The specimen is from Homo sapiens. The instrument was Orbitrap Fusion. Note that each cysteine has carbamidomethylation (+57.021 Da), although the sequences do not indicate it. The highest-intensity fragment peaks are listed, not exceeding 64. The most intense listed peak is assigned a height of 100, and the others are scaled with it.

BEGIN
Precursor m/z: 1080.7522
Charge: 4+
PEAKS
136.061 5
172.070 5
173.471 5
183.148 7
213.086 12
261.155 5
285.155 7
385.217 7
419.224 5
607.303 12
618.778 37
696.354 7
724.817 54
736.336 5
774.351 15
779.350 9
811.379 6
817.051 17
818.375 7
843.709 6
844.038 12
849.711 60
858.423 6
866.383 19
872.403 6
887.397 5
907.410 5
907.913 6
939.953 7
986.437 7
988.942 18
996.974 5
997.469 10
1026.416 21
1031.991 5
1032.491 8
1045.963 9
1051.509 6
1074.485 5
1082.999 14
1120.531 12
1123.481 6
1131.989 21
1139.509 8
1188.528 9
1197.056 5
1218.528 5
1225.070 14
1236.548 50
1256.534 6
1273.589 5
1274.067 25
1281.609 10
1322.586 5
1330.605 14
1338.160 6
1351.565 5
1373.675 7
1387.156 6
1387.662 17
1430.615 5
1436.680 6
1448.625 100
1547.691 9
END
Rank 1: LDRPAGGPSAES(ph)PRPSSAYNGDLNGLLVPDPLCSGDSTSANK - 80%; LDRPAGGPSAESPRPS(ph)SAYNGDLNGLLVPDPLCSGDSTSANK - 5%; LDRPAGGPS(ph)AESPRPSSAYNGDLNGLLVPDPLCSGDSTSANK - 5%; LDRPAGGPSAESPRPSS(ph)AYNGDLNGLLVPDPLCSGDSTSANK - 5%
Localization is not certain.
Taxon: Homo sapiens
Neutral mass: 4318.980 Da
Peak assignments, taking the likeliest candidate: y2 at 261.155, y4 at 419.224, y6 at 607.303, y8 at 779.350, y9 at 866.383, y10 at 1026.416, y12 at 1236.548, y12^2+ at 618.778, y13 at 1351.565, y14 at 1448.625, y14^2+ at 724.817, y15 at 1547.691, y15^2+ at 774.351, b3 at 385.217, b11 at 1051.509, b14^2+ at 736.336, b18^2+ at 907.410, b19^2+ at 988.942, b20^2+ at 1045.963, b21^2+ at 1074.485, b22^2+ at 1131.989, b23^2+ at 1188.528, b25^2+ at 1274.067, b25^3+ at 849.711, b26^2+ at 1330.605, b26^3+ at 887.397, b27^2+ at 1387.156, b28^2+ at 1436.680, y14-H2O at 1430.615, b12-H3PO4 at 1120.531, b14-H3PO4 at 1373.675, b18-H3PO4^2+ at 858.423, b19-H3PO4^2+ at 939.953, b20-H3PO4^2+ at 996.974, b22-H3PO4^2+ at 1082.999, b22-NH3^2+ at 1123.481, b25-H3PO4^2+ at 1225.070, b26-H3PO4^2+ at 1281.609, b27-H3PO4^2+ at 1338.160, internal-NG at 172.070, internal-PD at 213.086, internal-LNG at 285.155, b18^2+ 13C at 907.913, b20-H3PO4^2+ 13C at 997.469, b27^2+ 13C at 1387.662